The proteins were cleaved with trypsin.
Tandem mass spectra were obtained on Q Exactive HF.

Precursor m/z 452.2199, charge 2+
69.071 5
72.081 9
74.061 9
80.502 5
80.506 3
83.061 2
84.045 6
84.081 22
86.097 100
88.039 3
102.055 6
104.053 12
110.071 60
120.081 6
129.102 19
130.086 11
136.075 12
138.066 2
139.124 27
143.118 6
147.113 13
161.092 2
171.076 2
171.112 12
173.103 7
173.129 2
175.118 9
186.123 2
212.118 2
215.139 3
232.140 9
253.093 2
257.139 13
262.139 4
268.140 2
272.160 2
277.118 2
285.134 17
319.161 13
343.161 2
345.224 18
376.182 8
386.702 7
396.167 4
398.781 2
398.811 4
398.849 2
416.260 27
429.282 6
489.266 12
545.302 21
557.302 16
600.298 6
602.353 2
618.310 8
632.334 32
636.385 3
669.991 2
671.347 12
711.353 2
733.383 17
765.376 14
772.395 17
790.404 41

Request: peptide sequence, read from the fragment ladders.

The 2+ precursor ion, m/z 452.2199, has neutral mass 902.425 Da.

y series, reading in from the C-terminus, initial value water plus a proton (19.018):
y1 175.118: +156.100 = R
y2 232.140: +57.022 = G
y3 345.224: +113.084 = L/I
y5 557.302: +212.078 = a gap consistent with D + P
y6 671.347: +114.045 = N
y7 772.395: +101.048 = T
From the final y ion to the whole peptide (MH+): 131.04 = M

These steps get as far as MTN<gap 212.078>LGR, leaving the gaps open. L stands for leucine or isoleucine, which have the same mass.

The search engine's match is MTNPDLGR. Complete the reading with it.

Gap 212.078 -> PD (212.080)
The peptide's calculated mass is 902.428 Da.

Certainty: 95%
What each peak is:
175.12,y1+
232.14,y2+
345.22,y3+
557.30,y5+
671.35,y6+
772.40,y7+
386.70,y7++
74.06,imm. T
86.10,imm. L/I
88.04,imm. D
104.05,imm. M
Looks chimeric with: HFELGGDK (2+, m/z 451.72): y1+ 147.11, y2+ 262.14, b2+ 285.13, y3+ 319.16, y4+ 376.18, y5+ 489.27, y6+ 618.31, y7+ 765.38